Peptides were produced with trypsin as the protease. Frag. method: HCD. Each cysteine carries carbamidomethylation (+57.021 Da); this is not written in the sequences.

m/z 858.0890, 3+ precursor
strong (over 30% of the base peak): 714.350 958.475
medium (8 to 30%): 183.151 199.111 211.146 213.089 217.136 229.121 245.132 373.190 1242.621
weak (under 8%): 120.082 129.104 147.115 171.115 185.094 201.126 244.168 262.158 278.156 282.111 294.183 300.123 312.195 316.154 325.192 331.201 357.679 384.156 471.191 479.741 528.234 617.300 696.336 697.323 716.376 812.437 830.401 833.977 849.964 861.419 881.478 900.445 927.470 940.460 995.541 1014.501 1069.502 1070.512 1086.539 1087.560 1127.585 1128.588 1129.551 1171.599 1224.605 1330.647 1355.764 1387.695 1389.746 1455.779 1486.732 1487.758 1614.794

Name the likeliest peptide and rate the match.
LDSPDPFKLNDPFQPFPGNDSPK
Estimated probability: 99%
Other possibilities: none found

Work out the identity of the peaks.
120.082 [F immonium] | 129.104 [y1-H2O] | 147.115 [y1] | 185.094 [SP internal] | 201.126 [a2] | 213.089 [PD internal] | 217.136 [PF-CO internal] | 229.121 [b2] | 244.168 [y2] | 245.132 [PF internal] | 282.111 [DSP-H2O internal] | 300.123 [DSP internal] | 316.154 [b3] | 331.201 [y3] | 357.679 [y7^2] | 373.190 [PFQ internal] | 384.156 [PGND internal] | 471.191 [PGNDS internal] | 479.741 [y9^2] | 528.234 [b5] | 617.300 [y6] | 696.336 [y7-H2O] | 697.323 [y7-NH3] | 714.350 [y7] | 861.419 [y8] | 940.460 [y9-H2O] | 958.475 [y9] | 995.541 [b9-H2O] | 1014.501 [y18-NH3^2] | 1069.502 [y10-NH3] | 1070.512 [y10-NH3+i] | 1086.539 [y10] | 1127.585 [b10] | 1224.605 [b11-H2O] | 1242.621 [b11] | 1330.647 [y12] | 1486.732 [b13] | 1614.794 [b14]

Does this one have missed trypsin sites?
After K8; 1 in total.

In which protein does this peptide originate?
Epidermal growth factor receptor substrate 15 (EPS15, P42566), residues 794 to 816.

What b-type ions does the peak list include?
b2, b3, b5, b10, b11, b13 and b14.